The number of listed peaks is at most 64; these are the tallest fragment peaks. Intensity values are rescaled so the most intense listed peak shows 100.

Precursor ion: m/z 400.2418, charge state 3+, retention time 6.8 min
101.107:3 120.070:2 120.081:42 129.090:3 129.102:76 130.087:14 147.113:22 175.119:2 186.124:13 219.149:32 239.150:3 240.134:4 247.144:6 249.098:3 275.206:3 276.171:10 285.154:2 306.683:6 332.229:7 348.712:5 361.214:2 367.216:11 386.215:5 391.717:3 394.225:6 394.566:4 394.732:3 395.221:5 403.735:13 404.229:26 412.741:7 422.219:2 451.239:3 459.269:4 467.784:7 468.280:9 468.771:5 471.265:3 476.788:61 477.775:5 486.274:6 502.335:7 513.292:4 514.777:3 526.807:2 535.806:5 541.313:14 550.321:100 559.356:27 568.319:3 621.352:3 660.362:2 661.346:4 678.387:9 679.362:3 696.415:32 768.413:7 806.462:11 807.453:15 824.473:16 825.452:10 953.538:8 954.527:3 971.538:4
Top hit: VFKQHGGIGKK
Estimated confidence: 99%
Alternatives: none
Modified residues: none
Elemental formula: C55H91N17O13
Calculated monoisotopic mass: 1197.6982 Da
Mass error: +4.5 ppm
Intensity explained: 76%
Backbone bonds with an ion: 9 of 10
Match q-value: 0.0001
From protein: Small ribosomal subunit protein uS19 (rpsS, B2UMT6)
Protein's organism: Akkermansia muciniphila
Measured neutral mass: 1197.704 Da
Peaks accounted for:
101.107 3 K immonium
120.070 2 n/a
120.081 42 F immonium
129.090 3 n/a
129.102 76 y1-H2O
130.087 14 y1-NH3
147.113 22 y1
175.119 2 n/a
186.124 13 internal-GK
219.149 32 a2
239.150 3 n/a
240.134 4 n/a
247.144 6 b2
249.098 3 n/a
275.206 3 y2
276.171 10 internal-FK
285.154 2 internal-GGIG
306.683 6 n/a
332.229 7 y3
348.712 5 y7++
361.214 2 n/a
367.216 11 y10+++
386.215 5 n/a
391.717 3 n/a
394.225 6 n/a
394.566 4 p-NH3+++
394.732 3 n/a
395.221 5 n/a
403.735 13 n/a
404.229 26 y8-NH3++
412.741 7 y8++
422.219 2 n/a
451.239 3 internal-KQHG
459.269 4 n/a
467.784 7 n/a
468.280 9 y9-NH3++
468.771 5 n/a
471.265 3 n/a
476.788 61 y9++
477.775 5 n/a
486.274 6 b4-NH3
502.335 7 y5
513.292 4 n/a
514.777 3 n/a
526.807 2 b10++
535.806 5 n/a
541.313 14 n/a
550.321 100 y10++
559.356 27 y6
568.319 3 n/a
621.352 3 n/a
660.362 2 n/a
661.346 4 n/a
678.387 9 n/a
679.362 3 b6-H2O
696.415 32 y7
768.413 7 n/a
806.462 11 n/a
807.453 15 y8-NH3
824.473 16 y8
825.452 10 n/a
953.538 8 n/a
954.527 3 n/a
971.538 4 n/a

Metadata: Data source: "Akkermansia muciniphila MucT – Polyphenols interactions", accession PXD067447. The sample was prepared from Akkermansia muciniphila ATCC BAA-835. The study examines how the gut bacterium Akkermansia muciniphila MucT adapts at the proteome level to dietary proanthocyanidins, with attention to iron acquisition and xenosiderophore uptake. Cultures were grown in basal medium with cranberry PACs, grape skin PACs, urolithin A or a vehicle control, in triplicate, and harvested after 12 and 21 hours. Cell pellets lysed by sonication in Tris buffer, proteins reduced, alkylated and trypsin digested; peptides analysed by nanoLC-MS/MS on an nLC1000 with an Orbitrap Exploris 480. Cleaved with trypsin. MS2 spectra: HCD, acquired on Orbitrap Exploris 480.